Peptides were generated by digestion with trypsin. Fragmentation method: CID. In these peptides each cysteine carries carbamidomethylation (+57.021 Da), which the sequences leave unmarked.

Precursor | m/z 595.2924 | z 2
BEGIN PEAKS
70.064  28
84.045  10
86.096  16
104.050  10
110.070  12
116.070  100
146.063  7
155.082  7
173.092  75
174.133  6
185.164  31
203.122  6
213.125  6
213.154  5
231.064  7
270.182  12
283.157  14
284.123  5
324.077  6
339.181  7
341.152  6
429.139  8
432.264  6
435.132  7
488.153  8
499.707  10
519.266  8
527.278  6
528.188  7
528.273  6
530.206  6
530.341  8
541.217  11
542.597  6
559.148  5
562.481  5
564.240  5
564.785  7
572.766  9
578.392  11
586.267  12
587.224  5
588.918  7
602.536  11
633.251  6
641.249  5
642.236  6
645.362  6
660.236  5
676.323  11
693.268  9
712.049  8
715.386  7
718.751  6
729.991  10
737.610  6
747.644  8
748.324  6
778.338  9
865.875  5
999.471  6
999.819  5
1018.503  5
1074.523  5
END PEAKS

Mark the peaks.
116.070 [y1]; 173.092 [y2]; 660.236 [y6]; 270.182 [b3]; 530.341 [b5]; 645.362 [b6]; 1074.523 [b10]; 155.082 [y2-H2O]; 284.123 [y3-NH3]; 528.188 [y5-NH3]; 642.236 [y6-H2O]; 999.471 [b9-H2O]; 185.164 [a2]; 231.064 [int. DD]; 70.064 [immonium P]; 84.045 [immonium E-H2O]; 86.096 [immonium L/I]

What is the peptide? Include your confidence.
1. LVGFLDDEQGP (confidence 98%)

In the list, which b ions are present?
b3, b5, b6 and b10.

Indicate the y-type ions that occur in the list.
y1, y2 and y6.

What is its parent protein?
Respiratory nitrate reductase subunit beta (narH, I3R9M8), residues 239 to 249.

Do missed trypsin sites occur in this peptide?
Zero.